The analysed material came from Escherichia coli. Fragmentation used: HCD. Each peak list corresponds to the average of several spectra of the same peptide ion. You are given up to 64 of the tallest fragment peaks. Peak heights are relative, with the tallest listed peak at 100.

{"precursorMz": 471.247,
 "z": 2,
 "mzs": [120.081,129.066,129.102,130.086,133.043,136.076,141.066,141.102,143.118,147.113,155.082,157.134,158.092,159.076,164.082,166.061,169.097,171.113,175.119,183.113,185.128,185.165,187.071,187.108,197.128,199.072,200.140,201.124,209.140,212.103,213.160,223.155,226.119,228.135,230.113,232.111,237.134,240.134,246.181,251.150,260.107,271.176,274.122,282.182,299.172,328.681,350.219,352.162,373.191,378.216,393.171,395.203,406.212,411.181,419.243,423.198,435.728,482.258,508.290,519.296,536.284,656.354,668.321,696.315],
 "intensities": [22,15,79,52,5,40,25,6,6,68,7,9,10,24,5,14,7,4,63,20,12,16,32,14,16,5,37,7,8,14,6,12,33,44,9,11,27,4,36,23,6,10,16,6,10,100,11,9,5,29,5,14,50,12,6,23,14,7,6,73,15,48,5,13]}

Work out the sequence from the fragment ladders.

Neutral mass 940.479 Da (precursor m/z 471.247, 2+).

y series, C-terminal residue first, counted from water plus a proton (19.018):
y1 147.113: +128.095 = K
y2 246.181: +99.068 = V
y? 406.212: +160.031 = perhaps C + G (order unknown)
y? 519.296: +113.084 = L/I
y? 656.354: +137.058 = H
The whole peptide (MH+) lies 285.13 above the last y ion, matching perhaps E + R, or V + W (order unknown)

With a proton (1.007) as the starting point, the b ladder from the N-terminus reads:
b? 187.071: +186.064 = perhaps W, or A + D, or E + G (order unknown)
b? 423.198: +236.127 = perhaps H + V (order unknown)
b? 536.284: +113.086 = L/I
b? 696.315: +160.031 = perhaps C + G (order unknown)
What remains between the final b ion and the whole peptide (MH+, less water)? 227.16 = perhaps K + V (order unknown)

Across the two ladders, b 187.071 to the complement of y 656.354: 99.07 = V

Partial sequence: {186.064}VHL{160.031}VK. L = Leu or Ile.

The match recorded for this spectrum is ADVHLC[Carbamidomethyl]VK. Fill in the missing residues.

Gap 186.064 -> AD (186.064)
Gap 160.031 -> C[Carbamidomethyl] (160.031)
Whole peptide: calculated 940.480 Da, measured 940.479.

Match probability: 99%
Fragment ions: 328.681 (y5++), 129.102 (y1-H2O+), 519.296 (y4+), 147.113 (y1+), 130.086 (y1-NH3+), 406.212 (y3+), 656.354 (y5+), 246.181 (y2+), 187.071 (b2+), 378.216 (y6++), 237.134 (int VH), 159.076 (a2+), 423.198 (b4+), 251.150 (int HL), 274.122 (int LC[Carbamidomethyl]), 536.284 (b5+), 395.203 (a4+), 212.103 (b4++), 435.728 (y7++), 696.315 (b6+), 411.181 (int HLC[Carbamidomethyl]), 223.155 (int HL-CO), 350.219 (int VHL), 232.111 (int C[Carbamidomethyl]V-CO), 352.162 (int DVH), 209.140 (int VH-CO), 508.290 (a5+), 260.107 (int C[Carbamidomethyl]V), 373.191 (int LC[Carbamidomethyl]V), 133.043 (immonium C(cam)), 668.321 (a6+)